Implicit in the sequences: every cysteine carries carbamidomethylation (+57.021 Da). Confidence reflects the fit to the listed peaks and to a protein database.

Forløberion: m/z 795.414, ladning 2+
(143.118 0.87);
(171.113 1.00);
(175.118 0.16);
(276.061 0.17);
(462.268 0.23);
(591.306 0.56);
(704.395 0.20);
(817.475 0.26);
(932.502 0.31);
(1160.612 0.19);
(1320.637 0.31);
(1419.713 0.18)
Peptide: AVVCDLDLLESLSR, very strong, 99%
PTMs: only the fixed ones
Molecular formula: C67H116N18O24S
Monoisotopic mass: 1588.8131 Da
Share of listed intensity explained: 96%
Bond coverage: 9 of 13
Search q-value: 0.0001
Order not fixed by the main ion series: A1-V2, D5-L6, S11-S13
Marked peaks:
(143.118 0.87) = a2;
(171.113 1.00) = b2;
(175.118 0.16) = y1;
(276.061 0.17) = ?;
(462.268 0.23) = y4;
(591.306 0.56) = y5;
(704.395 0.20) = y6;
(817.475 0.26) = y7;
(932.502 0.31) = y8;
(1160.612 0.19) = y10;
(1320.637 0.31) = y11;
(1419.713 0.18) = y12

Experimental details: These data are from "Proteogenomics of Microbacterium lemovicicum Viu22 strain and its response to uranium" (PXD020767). This one is from Microbacterium sp. LEw-1055. Sample conditions: strain: Viu22. Enzymatic digestion was performed using trypsin. Mass spectrometer used: Q Exactive HF.